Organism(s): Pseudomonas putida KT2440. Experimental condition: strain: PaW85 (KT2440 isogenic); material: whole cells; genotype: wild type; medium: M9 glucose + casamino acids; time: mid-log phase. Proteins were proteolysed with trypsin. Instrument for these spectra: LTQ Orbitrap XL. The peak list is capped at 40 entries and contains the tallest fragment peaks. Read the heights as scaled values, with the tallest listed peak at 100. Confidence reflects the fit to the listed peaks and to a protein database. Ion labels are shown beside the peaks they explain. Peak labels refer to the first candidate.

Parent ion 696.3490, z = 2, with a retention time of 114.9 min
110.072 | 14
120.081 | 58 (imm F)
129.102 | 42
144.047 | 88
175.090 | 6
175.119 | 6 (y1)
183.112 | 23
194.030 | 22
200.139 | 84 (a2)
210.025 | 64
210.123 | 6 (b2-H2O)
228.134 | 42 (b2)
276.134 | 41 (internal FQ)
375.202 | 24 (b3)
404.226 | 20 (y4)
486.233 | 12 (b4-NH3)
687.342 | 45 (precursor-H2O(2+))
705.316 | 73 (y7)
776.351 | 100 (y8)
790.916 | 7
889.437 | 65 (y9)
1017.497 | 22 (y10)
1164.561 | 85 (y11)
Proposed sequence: QVFQLAGEDATGR, 0.99
Calculated mass: 1390.6841 Da
Error: -0.5 ppm
Backbone bonds with an ion: 7 of 12
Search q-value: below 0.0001